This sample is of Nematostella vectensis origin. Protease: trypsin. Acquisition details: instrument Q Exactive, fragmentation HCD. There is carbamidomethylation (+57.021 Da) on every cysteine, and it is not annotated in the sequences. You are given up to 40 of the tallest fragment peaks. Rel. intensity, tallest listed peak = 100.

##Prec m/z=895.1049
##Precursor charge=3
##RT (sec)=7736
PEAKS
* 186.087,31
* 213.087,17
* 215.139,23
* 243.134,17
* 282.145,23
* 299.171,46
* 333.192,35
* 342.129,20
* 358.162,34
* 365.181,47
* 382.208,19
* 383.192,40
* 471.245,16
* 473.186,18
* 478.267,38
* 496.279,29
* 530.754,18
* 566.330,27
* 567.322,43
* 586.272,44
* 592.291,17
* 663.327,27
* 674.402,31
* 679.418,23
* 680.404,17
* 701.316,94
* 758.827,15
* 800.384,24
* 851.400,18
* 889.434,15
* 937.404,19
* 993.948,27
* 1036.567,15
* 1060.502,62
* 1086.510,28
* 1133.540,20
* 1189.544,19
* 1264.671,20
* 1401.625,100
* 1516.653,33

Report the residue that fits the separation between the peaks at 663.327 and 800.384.
The gap amounts to 137.057; the matching residue is histidine (H) at residue mass 137.059.

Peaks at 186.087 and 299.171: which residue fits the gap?
Subtraction gives 113.084, which matches the residue mass of leucine or isoleucine (L/I) (113.084).

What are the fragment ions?
mz,ion
186.087,b2
213.087,internal DP
215.139,internal LT
243.134,internal LE
282.145,b3-NH3
299.171,b3
333.192,y2
342.129,internal PDE
358.162,internal LED
382.208,b4-H2O
383.192,b4-NH3
471.245,internal ILED
473.186,internal EDID
496.279,b5-NH3
530.754,y8 2+
566.330,b6-H2O
586.272,y9-H2O 2+
592.291,y4
663.327,y5
679.418,b7-H2O
701.316,y11 2+
758.827,y12 2+
800.384,y6
889.434,precursor-NH3 3+
937.404,y15 2+
993.948,y16 2+
1036.567,b10-H2O
1060.502,y8
1133.540,y19-H2O 2+
1189.544,y9
1264.671,b12-H2O
1401.625,y11
1516.653,y12

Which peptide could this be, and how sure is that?
QGLTLAILEDIDPDEPYHACVWK
ID confidence: 99%

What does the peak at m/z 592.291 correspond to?
The ion y4 gives the peak at m/z 592.291; it corresponds to the last 4 residues (CVWK), charge 1+.